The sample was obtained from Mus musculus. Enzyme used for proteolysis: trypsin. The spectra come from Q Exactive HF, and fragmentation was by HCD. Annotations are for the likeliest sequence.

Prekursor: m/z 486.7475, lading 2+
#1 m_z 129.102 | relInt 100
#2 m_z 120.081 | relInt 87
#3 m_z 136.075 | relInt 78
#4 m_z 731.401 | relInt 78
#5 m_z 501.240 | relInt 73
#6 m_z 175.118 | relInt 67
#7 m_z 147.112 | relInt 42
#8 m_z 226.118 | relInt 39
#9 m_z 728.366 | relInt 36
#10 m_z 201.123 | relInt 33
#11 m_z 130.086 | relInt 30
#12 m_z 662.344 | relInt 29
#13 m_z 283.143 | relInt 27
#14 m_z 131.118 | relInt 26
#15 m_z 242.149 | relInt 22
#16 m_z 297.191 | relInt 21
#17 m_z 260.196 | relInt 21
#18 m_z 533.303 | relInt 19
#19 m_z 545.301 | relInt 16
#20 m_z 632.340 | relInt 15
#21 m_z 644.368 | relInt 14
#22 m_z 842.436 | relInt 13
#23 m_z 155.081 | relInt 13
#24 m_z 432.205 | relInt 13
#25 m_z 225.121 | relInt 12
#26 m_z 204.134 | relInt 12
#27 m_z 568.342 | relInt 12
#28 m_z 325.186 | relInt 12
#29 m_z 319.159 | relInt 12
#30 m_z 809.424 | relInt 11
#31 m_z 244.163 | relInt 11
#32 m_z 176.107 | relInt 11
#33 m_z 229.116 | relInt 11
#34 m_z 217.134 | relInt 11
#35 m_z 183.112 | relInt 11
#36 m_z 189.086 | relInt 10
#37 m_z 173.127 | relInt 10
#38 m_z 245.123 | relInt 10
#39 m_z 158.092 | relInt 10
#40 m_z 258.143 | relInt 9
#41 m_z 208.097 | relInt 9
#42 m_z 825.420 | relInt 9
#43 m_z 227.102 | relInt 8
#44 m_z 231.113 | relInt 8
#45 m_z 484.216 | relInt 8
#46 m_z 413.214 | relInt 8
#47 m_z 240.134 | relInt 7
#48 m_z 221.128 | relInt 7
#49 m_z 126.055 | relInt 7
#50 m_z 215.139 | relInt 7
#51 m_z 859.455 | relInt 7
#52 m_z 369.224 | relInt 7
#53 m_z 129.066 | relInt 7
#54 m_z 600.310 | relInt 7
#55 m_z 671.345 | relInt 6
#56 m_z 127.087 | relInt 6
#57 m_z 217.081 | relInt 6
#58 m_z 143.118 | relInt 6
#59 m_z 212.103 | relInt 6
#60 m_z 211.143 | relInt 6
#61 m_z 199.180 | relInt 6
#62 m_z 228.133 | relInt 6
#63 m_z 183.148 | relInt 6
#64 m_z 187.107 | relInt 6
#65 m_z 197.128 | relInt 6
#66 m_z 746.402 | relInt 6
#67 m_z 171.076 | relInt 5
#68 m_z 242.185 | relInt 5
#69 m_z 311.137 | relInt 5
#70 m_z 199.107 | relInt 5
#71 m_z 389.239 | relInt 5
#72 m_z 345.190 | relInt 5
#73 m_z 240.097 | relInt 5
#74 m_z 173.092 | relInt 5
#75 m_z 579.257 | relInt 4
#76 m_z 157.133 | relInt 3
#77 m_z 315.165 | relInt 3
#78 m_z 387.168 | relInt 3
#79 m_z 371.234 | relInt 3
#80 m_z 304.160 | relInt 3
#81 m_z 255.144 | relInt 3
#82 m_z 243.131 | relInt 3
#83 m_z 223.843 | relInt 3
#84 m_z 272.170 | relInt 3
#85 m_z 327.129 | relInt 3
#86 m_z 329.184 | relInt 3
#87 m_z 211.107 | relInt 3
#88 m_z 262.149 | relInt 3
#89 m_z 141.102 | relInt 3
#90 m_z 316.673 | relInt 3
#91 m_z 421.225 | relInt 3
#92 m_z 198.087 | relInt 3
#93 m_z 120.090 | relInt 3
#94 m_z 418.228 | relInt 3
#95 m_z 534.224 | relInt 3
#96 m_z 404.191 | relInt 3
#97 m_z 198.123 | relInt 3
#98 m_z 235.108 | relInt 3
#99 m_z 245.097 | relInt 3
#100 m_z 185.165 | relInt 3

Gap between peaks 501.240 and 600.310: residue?
Here the gap is 99.070, a match for valine (V) with its residue mass of 99.068.

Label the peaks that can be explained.
120.081  Imm-F
501.240  y5
175.118  y1
226.118  internal PGA
728.366  y8
325.186  internal PGAV
217.134  a2
158.092  y1-NH3
825.420  y9
484.216  y5-NH3
413.214  y9^2
600.310  y6
671.345  y7
212.103  internal PGG
228.133  internal GAV
327.129  internal PGGD
404.191  y4

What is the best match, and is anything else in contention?
FPGAVPGGDR, confident, 99%

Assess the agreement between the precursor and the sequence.
We calculate m/z 486.7485, so the error is -2.1 ppm.

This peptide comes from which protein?
Cleavage and polyadenylation specificity factor subunit 6 (Cpsf6, Q6NVF9), residues 207 to 216.